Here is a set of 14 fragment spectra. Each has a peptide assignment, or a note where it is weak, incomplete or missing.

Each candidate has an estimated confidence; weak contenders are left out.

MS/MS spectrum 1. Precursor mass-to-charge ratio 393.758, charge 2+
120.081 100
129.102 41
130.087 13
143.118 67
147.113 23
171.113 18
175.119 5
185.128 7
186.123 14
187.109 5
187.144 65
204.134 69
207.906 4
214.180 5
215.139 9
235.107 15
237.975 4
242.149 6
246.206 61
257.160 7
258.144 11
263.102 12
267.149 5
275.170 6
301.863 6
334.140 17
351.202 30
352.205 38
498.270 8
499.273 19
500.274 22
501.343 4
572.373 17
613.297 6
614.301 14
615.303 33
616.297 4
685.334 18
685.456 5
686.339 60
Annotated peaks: 147.11: y1+, 275.17: y2+, 501.34: y4+, 572.37: y5+, 685.46: y6+, 215.14: b2+, 129.10: y1-H2O+, 130.09: y1-NH3+, 257.16: y2-H2O+, 258.14: y2-NH3+, 187.14: a2+
Best hit: TLALLQK (fairly high)
Mods: none
Molecular formula: C36H67N9O10
Monoisotopic mass: 785.5011 Da
Neutral mass: 785.501 Da

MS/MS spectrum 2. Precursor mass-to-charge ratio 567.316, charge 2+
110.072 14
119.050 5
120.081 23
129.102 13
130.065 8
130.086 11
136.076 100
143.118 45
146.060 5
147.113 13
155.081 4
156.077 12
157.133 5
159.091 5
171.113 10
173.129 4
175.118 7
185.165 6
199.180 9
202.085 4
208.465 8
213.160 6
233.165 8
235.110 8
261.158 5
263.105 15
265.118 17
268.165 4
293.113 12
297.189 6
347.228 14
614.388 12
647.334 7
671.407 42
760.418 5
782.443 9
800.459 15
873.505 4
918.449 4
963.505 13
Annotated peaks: 147.11: y1+, 347.23: y3+, 614.39: y6+, 671.41: y7+, 800.46: y8+, 963.51: y9+, 171.11: b2+, 129.10: y1-H2O+, 130.09: y1-NH3+, 782.44: y8-H2O+, 143.12: a2+, 155.08: int GP, 265.12: int YE-CO, 268.17: int PGI, 293.11: int YE, 136.08: Y immonium
Best hit: GIYEGPGISIK (fairly high)
Mods: none
Molecular formula: C52H84N12O16
Monoisotopic mass: 1132.6128 Da
Neutral mass: 1132.617 Da

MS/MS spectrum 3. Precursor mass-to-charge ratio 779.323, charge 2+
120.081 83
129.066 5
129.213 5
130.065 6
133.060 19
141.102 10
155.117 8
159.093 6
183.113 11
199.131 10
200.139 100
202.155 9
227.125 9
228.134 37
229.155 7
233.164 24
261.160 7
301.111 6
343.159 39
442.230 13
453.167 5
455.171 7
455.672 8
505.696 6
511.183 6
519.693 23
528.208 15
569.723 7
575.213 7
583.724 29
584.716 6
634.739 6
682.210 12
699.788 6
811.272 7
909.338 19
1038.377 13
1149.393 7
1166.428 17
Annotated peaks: no ion series assigned
Best hit: unknown
Neutral mass: 1556.631 Da

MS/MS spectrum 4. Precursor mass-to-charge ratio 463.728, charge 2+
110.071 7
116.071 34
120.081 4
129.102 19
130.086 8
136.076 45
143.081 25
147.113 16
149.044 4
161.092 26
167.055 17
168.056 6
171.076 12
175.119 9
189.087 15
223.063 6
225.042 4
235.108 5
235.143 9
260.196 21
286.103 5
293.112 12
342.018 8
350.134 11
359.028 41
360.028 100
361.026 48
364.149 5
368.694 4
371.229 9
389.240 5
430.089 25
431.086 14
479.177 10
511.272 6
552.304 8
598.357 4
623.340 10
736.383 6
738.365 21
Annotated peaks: 147.11: y1+, 260.20: y2+, 623.34: y5+, 738.37: y6+, 189.09: b2+, 129.10: y1-H2O+, 130.09: y1-NH3+, 171.08: b2-H2O+, 286.10: b3-H2O+, 161.09: a2+, 364.15: int EAY, 479.18: int DEAY, 136.08: Y immonium
Best hit: TSDEAYLK (medium)
Neutral mass: 925.441 Da

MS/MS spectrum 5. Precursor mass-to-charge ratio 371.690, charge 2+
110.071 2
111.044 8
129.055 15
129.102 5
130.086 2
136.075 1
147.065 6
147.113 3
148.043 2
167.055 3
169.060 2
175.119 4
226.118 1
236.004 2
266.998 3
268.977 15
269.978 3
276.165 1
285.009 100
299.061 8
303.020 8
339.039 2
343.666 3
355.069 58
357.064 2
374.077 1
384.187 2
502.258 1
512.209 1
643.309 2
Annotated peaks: no ion series assigned
Best hit: unassigned
Neutral mass: 741.365 Da

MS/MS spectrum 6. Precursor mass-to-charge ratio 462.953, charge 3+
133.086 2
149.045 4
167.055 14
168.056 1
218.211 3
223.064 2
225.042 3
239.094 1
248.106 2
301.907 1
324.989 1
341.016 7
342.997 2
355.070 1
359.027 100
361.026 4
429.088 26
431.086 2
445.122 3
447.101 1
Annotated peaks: no ion series assigned
Best hit: none found
Neutral mass: 1385.837 Da

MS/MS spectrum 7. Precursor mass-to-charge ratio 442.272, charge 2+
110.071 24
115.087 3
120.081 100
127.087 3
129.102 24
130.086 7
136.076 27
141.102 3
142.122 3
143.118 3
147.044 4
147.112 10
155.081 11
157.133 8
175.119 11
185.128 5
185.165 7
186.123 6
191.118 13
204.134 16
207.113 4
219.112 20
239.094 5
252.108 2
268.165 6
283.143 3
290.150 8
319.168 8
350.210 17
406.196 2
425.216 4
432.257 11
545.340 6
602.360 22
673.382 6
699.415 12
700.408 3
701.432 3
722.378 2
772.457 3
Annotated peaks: 175.12: y1+, 319.17: y3+, 432.26: y4+, 545.34: y5+, 602.36: y6+, 699.42: y7+, 350.21: y7++, 185.13: b2+, 157.13: a2+, 268.17: int PGI
Best hit: LAPGILGSR (fairly high)
Mods: none
Molecular formula: C39H70N12O11
Monoisotopic mass: 882.5287 Da
Neutral mass: 882.529 Da

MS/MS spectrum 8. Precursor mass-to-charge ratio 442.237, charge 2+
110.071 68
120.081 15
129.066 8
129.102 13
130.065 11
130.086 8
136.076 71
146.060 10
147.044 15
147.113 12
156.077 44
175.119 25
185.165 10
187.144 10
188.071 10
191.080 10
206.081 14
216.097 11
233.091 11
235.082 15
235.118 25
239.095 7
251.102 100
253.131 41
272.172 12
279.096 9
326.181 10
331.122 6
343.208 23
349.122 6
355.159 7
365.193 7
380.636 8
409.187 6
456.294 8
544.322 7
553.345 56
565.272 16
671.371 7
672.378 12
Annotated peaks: 175.12: y1+, 343.21: y3+, 456.29: y4+, 553.35: y5+, 216.10: b2+, 331.12: b3+, 326.18: y3-NH3+
Best hit: TNDPLPAR (fairly high)
Mods: none
Molecular formula: C37H62N12O13
Monoisotopic mass: 882.4559 Da
Neutral mass: 882.459 Da

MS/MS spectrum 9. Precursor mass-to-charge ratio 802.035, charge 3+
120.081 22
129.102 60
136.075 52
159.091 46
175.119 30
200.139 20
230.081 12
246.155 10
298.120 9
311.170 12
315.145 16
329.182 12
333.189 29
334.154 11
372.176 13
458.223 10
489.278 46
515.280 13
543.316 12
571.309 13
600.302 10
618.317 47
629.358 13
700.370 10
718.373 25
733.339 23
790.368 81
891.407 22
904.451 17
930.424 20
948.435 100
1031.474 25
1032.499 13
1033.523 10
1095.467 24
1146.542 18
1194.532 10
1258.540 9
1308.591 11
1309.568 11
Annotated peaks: 175.12: y1+, 246.16: y2+, 333.19: y3+, 489.28: y5+, 618.32: y6+, 733.34: y7+, 790.37: y8+, 891.41: y9+, 948.44: y10+, 1095.47: y11+, 1258.54: y12+, 200.14: b2+, 329.18: b3+, 458.22: b4+, 571.31: b5+, 718.37: b6+, 904.45: b7+, 1032.50: b8+, 1146.54: b9+, 600.30: y6-H2O+, 930.42: y10-H2O+, 1031.47: y11-CH4SO+, 1194.53: y12-CH4SO+, 311.17: b3-H2O+, 700.37: b6-H2O+, 315.15: int WQ, 334.15: int FW, 372.18: int EEL, 120.08: F immonium, 136.08: Y immonium, 159.09: W immonium
Best hit: AKEELFWQNYM(ox)GTGDEGVSAR (high)
Mods: oxidation on M11
Molecular formula: C104H154N28O36S
Monoisotopic mass: 2403.0801 Da
Neutral mass: 2403.083 Da

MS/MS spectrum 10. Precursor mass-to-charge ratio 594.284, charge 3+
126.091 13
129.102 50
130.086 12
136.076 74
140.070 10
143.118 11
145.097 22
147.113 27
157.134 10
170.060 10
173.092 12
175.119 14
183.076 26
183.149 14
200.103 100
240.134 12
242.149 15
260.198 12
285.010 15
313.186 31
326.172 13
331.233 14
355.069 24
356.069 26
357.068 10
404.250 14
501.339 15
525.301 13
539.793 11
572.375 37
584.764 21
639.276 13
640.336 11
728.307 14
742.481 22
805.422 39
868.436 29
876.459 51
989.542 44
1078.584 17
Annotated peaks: 147.11: y1+, 525.30: y4+, 640.34: y5+, 868.44: y7+, 1078.58: y9+, 539.79: y9++, 173.09: b2+, 129.10: y1-H2O+, 130.09: y1-NH3+, 639.28: b6-CH4SO+, 145.10: a2+, 326.17: int PID, 136.08: Y immonium
Best hit: TAM(ox)YGYPIDIDSYKK (fairly high)
Mods: oxidation on M3
Molecular formula: C81H121N17O26S
Monoisotopic mass: 1779.8389 Da
Neutral mass: 1779.830 Da

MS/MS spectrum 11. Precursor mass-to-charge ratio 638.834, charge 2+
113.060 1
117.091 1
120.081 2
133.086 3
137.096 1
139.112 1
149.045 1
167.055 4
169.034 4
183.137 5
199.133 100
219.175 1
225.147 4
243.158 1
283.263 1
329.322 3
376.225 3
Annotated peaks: no ion series assigned
Best hit: unassigned
Neutral mass: 1275.653 Da

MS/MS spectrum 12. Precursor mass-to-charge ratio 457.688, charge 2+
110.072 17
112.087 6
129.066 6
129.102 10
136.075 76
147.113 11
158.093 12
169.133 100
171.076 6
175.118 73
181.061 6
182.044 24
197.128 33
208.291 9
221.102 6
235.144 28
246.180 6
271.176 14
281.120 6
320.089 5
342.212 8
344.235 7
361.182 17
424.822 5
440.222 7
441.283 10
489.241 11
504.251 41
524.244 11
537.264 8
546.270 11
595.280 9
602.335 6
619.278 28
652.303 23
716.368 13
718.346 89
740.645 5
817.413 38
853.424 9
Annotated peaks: 175.12: y1+, 361.18: y3+, 524.24: y4+, 595.28: y5+, 652.30: y6+, 320.09: b3+, 158.09: y1-NH3+, 112.09: R-NH3 immonium, 136.08: Y immonium
Best hit: DM(ox)GAYADR (fairly high)
Mods: oxidation on M2
Molecular formula: C36H55N11O15S
Monoisotopic mass: 913.3600 Da
Neutral mass: 913.361 Da

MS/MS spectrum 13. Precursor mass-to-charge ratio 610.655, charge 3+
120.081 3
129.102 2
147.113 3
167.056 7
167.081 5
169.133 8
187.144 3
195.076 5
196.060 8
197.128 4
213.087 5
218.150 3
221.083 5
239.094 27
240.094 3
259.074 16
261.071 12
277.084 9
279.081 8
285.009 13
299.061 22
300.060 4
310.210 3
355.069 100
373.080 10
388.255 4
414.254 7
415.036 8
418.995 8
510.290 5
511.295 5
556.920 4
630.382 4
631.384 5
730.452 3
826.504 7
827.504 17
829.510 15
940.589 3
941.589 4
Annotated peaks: 120.08: F immonium
Best hit: RGEPGGAITLFDAEQLR (very low)
Neutral mass: 1828.943 Da

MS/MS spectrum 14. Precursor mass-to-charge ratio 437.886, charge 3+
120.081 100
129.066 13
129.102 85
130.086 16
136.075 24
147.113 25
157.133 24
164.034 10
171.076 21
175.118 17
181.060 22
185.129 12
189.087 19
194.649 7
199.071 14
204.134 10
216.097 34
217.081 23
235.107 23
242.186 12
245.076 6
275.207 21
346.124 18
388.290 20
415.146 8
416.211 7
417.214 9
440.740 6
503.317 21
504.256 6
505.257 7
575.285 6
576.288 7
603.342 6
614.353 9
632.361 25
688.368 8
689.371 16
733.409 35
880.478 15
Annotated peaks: 175.12: y1+, 632.36: y5+, 880.48: y7+, 440.74: y7++, 216.10: b2+, 199.07: b2-NH3+, 415.15: b4-NH3+, 120.08: F immonium
Best hit: NTTDTFFRGPR (medium)
Neutral mass: 1310.636 Da

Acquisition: Protein digestion was performed with trypsin. The fragmentation method was HCD, and the measurements were made on Q Exactive.